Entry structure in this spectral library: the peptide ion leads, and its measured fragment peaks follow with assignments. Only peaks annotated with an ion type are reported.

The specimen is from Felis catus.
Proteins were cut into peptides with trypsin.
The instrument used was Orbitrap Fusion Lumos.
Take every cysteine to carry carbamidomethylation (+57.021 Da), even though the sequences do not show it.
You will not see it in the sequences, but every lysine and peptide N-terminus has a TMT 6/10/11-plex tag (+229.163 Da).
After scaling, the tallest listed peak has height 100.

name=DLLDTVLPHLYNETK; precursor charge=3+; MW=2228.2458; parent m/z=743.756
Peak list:
376.2747 (100.0) = y1
883.4690 (85.5) = y5
999.5884 (85.3) = b7
886.5059 (81.5) = b6
230.1694 (74.9) = intact tag
110.0708 (58.0) = H immonium
787.4366 (54.7) = b5
996.5520 (54.0) = y6
686.3901 (50.2) = b4
615.8359 (35.2) = y8++
520.2411 (33.9) = internal-LYNE
477.3220 (33.5) = y2
720.4074 (29.8) = y4
102.0545 (27.2) = E immonium
617.3536 (24.7) = b9++
868.4911 (22.9) = b6-H2O
769.4257 (21.2) = b5-H2O
1230.6621 (18.8) = y8
571.3657 (18.2) = b3
458.2810 (16.9) = b2
606.3639 (16.9) = y3
136.0752 (15.4) = Y immonium
858.5085 (14.5) = a6
345.1967 (13.9) = b1
567.3077 (13.7) = y7++
1133.6140 (11.7) = y7
Probability correct: 99%

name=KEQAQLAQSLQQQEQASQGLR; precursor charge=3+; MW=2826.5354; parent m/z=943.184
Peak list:
522.3159 (100.0) = b5++
614.3765 (67.2) = b7++
578.8567 (58.9) = b6++
678.4068 (55.7) = b8++
721.9194 (54.0) = b9++
1272.6255 (45.8) = y11
712.9144 (37.7) = b9-H2O++
1016.5071 (35.2) = y9
769.4571 (34.0) = b10-H2O++
1472.7343 (29.6) = y13
458.2844 (28.8) = b4++
1144.5679 (28.5) = y10
1043.6178 (27.4) = b5
888.4531 (26.9) = y8
631.3483 (20.3) = y6
842.4954 (20.2) = b11++
230.1696 (19.8) = intact tag
844.5266 (17.6) = b3
937.5140 (15.9) = prec-NH3+++
Probability correct: 99%